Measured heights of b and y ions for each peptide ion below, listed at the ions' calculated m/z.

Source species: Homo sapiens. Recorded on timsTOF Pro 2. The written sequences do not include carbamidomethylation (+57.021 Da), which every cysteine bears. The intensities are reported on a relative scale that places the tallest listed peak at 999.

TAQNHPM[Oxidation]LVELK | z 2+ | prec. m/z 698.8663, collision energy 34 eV
260.197 270 y2
389.239 728 y3
415.194 583 b4
488.308 916 y4
552.253 822 b5
601.392 104 y5
649.305 125 b6
748.427 489 y6
796.341 104 b7
845.480 593 y7
1008.493 291 b9
1137.536 999 b10
1250.620 291 b11

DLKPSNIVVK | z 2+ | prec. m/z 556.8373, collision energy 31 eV
229.118 114 b2
246.181 55 y2
345.250 60 y3
357.213 86 b3
454.266 75 b4
458.334 54 y4
541.298 74 b5
572.377 68 y5
655.341 119 b6
659.409 110 y6
756.461 999 y7
768.425 106 b7
867.493 125 b8
884.556 119 y8
966.562 55 b9
997.640 26 y9

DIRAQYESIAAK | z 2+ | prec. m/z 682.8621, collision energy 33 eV
289.187 890 y3
385.219 608 b3
456.257 717 b4
489.303 423 y5
584.315 478 b5
747.378 999 b6
781.409 250 y7
876.421 109 b7
909.468 348 y8
963.453 109 b8
980.505 293 y9
1076.537 521 b9
1147.574 380 b10
1218.611 423 b11

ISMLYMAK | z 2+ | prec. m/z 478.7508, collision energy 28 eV
332.164 190 b3
349.190 300 y3
512.254 560 y4
625.338 421 y5
756.378 483 y6
843.410 999 y7

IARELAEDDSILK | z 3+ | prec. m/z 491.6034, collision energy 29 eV
260.197 258 y2
341.230 286 b3
345.687 236 y6(2+)
373.281 163 y3
460.313 521 y4
470.272 361 b4
507.249 276 b9(2+)
575.340 628 y5
583.356 999 b5
644.841 565 y11(2+)
654.393 748 b6
680.359 698 y12(2+)
690.367 647 y6
783.436 280 b7
819.409 688 y7
890.447 141 y8
898.463 192 b8
1013.490 82 b9
1100.522 170 b10
1213.606 72 b11